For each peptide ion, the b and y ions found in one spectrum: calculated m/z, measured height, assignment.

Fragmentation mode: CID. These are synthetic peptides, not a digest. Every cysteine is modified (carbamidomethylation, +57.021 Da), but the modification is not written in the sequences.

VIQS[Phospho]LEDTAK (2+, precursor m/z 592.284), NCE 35
213.160: 30 = b2
282.137: 10 = y5^2
319.198: 20 = y3
341.218: 20 = b3
434.225: 50 = y4
486.208: 150 = y8^2
508.217: 10 = b4
542.750: 999 = y9^2
563.267: 190 = y5
621.301: 10 = b5
676.351: 10 = y6
750.343: 10 = b6
843.350: 50 = y7
971.408: 30 = y8
1037.455: 20 = b9

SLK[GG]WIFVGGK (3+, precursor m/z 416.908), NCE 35
147.113: 60 = y1
180.616: 50 = y4^2
201.123: 160 = b2
204.134: 40 = y2
222.134: 20 = b3^2
254.150: 330 = y5^2
261.156: 470 = y3
310.692: 130 = y6^2
315.174: 190 = b4^2
360.224: 500 = y4
371.716: 819 = b5^2
403.732: 140 = y7^2
443.261: 100 = b3
445.250: 370 = b6^2
494.784: 230 = b7^2
507.293: 999 = y5
523.295: 40 = b8^2
524.801: 519 = y8^2
551.806: 40 = b9^2
581.343: 20 = y9^2
620.377: 110 = y6
629.341: 100 = b4
742.425: 130 = b5
806.456: 10 = y7
889.493: 20 = b6

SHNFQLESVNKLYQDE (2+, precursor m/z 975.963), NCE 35
339.141: 60 = b3
391.146: 100 = y3
472.217: 30 = b8^2
486.210: 110 = b4
504.753: 30 = y8^2
548.269: 10 = y9^2
554.209: 120 = y4
578.773: 30 = b10^2
612.791: 30 = y10^2
614.268: 130 = b5
642.820: 50 = b11^2
667.293: 70 = y5
669.333: 20 = y11^2
699.362: 150 = b12^2
727.352: 290 = b6
733.362: 30 = y12^2
780.894: 340 = b13^2
795.388: 210 = y6
806.896: 20 = y13^2
844.923: 889 = b14^2
856.395: 470 = b7
863.918: 30 = y14^2
902.437: 999 = b15^2
909.431: 470 = y7
932.447: 170 = y15^2
943.427: 410 = b8
1008.500: 130 = y8
1042.495: 330 = b9
1095.532: 340 = y9
1156.538: 230 = b10
1224.574: 220 = y10
1284.633: 220 = b11
1337.658: 240 = y11
1397.717: 360 = b12
1465.717: 110 = y12
1560.781: 450 = b13
1612.785: 100 = y13
1726.828: 210 = y14

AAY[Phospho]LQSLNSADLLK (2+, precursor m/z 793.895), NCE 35
260.197: 40 = y2
373.281: 50 = y3
386.111: 340 = b3
437.256: 20 = y8^2
488.308: 130 = y4
499.195: 250 = b4
544.801: 20 = y10^2
559.345: 110 = y5
601.343: 40 = y11^2
627.254: 440 = b5
646.377: 200 = y6
714.286: 180 = b6
722.858: 100 = y12^2
758.376: 160 = y13^2
760.420: 739 = y7
827.370: 210 = b7
873.504: 300 = y8
941.413: 110 = b8
960.536: 999 = y9
1028.445: 50 = b9
1088.595: 390 = y10
1099.482: 60 = b10
1201.679: 250 = y11
1214.509: 100 = b11
1327.593: 70 = b12
1440.677: 160 = b13
1444.708: 20 = y12

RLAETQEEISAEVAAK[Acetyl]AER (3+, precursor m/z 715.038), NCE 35
270.192: 10 = b2
286.164: 20 = b5^2
304.162: 290 = y2
341.230: 20 = b3
344.193: 10 = y6^2
375.199: 340 = y3
393.727: 20 = y7^2
458.248: 20 = y8^2
470.272: 30 = b4
479.235: 30 = b8^2
493.767: 20 = y9^2
535.777: 80 = b9^2
537.283: 20 = y10^2
545.304: 360 = y4
571.320: 40 = b5
579.293: 30 = b10^2
593.825: 60 = y11^2
614.812: 50 = b11^2
616.341: 470 = y5
658.346: 50 = y12^2
679.333: 390 = b12^2
687.378: 380 = y6
699.378: 60 = b6
722.868: 10 = y13^2
728.868: 280 = b13^2
764.386: 350 = b14^2
786.447: 140 = y7
799.905: 509 = b15^2
828.421: 80 = b7
837.421: 60 = y15^2
884.957: 749 = b16^2
901.942: 30 = y16^2
915.489: 120 = y8
920.476: 999 = b17^2
937.461: 60 = y17^2
957.464: 50 = b8
984.997: 440 = b18^2
986.527: 60 = y9
1070.548: 80 = b9
1073.559: 40 = y10
1157.580: 20 = b10
1186.643: 40 = y11
1357.659: 20 = b12

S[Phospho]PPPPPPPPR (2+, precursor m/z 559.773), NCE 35
175.119: 60 = y1
265.058: 60 = b2
272.172: 20 = y2
282.169: 10 = y5^2
330.695: 140 = y6^2
362.111: 50 = b3
369.224: 40 = y3
379.221: 240 = y7^2
427.748: 999 = y8^2
459.164: 100 = b4
466.277: 80 = y4
476.274: 50 = y9^2
653.269: 30 = b6
660.383: 90 = y6
750.322: 20 = b7
757.436: 699 = y7
847.375: 30 = b8
854.488: 20 = y8
944.428: 30 = b9

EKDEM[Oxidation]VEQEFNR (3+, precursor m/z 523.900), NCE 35
175.119: 42 = y1
218.619: 28 = y3^2
258.145: 84 = b2
283.140: 28 = y4^2
289.162: 197 = y2
347.169: 380 = y5^2
374.663: 56 = b6^2
411.691: 295 = y6^2
436.230: 915 = y3
439.184: 281 = b7^2
461.225: 155 = y7^2
502.214: 70 = b4
503.213: 338 = b8^2
534.743: 42 = y8^2
565.273: 760 = y4
567.735: 464 = b9^2
641.269: 56 = b10^2
649.250: 70 = b5
656.777: 84 = y10^2
693.331: 999 = y5
698.290: 56 = b11^2
748.318: 141 = b6
822.374: 127 = y6
877.361: 155 = b7
921.442: 14 = y7

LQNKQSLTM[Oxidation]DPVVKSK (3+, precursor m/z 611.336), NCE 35
234.145: 38 = y2
242.150: 94 = b2
242.648: 38 = b4^2
329.218: 207 = y6^2
356.193: 57 = b3
362.240: 57 = y3
386.732: 57 = y7^2
457.259: 57 = b8^2
460.250: 94 = y8^2
461.308: 113 = y4
484.288: 57 = b4
510.773: 207 = y9^2
530.776: 75 = b9^2
560.377: 94 = y5
567.315: 302 = y10^2
588.290: 339 = b10^2
657.429: 622 = y6
674.861: 94 = y12^2
686.350: 57 = b12^2
699.378: 75 = b6
735.885: 57 = b13^2
738.908: 132 = y13^2
772.456: 189 = y7
795.930: 999 = y14^2
799.932: 38 = b14^2
812.462: 151 = b7
843.448: 113 = b15^2
859.959: 94 = y15^2
913.510: 57 = b8
919.492: 75 = y8
1020.539: 75 = y9
1175.573: 75 = b10

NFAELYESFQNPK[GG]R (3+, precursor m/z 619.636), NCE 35
262.119: 70 = b2
314.680: 10 = y4^2
333.156: 40 = b3
452.243: 20 = y6^2
462.198: 20 = b4
495.759: 20 = y7^2
514.310: 50 = y3
560.281: 30 = y8^2
575.282: 40 = b5
628.353: 30 = y4
641.812: 80 = y9^2
698.354: 80 = y10^2
738.346: 10 = b6
756.411: 20 = y5
762.876: 140 = y11^2
798.394: 999 = y12^2
871.928: 20 = y13^2

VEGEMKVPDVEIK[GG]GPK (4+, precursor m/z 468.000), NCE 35
147.113: 10 = y1
219.475: 20 = y5^3
229.118: 250 = b2
244.166: 90 = y2
262.489: 20 = y6^3
272.166: 40 = y4^2
286.140: 30 = b3
295.512: 10 = y7^3
301.187: 410 = y3
328.708: 150 = y5^2
337.663: 20 = b6^2
366.205: 70 = y9^3
387.197: 50 = b7^2
393.229: 50 = y6^2
399.228: 70 = y10^3
415.182: 150 = b4
435.723: 100 = b8^2
441.926: 40 = y11^3
442.764: 579 = y7^2
485.606: 220 = y12^3
493.237: 270 = b9^2
500.277: 60 = y8^2
523.604: 190 = b13^3
528.620: 90 = y13^3
543.325: 589 = y4
546.223: 60 = b5
547.627: 999 = y14^3
548.803: 290 = y9^2
574.963: 60 = b15^3
590.642: 250 = y15^3
598.338: 190 = y10^2
607.292: 230 = b11^2
656.409: 210 = y5
662.385: 50 = y11^2
663.834: 70 = b12^2
674.318: 90 = b6
727.905: 50 = y12^2
773.386: 120 = b7
785.452: 70 = y6
792.427: 10 = y13^2
985.466: 40 = b9
1213.577: 10 = b11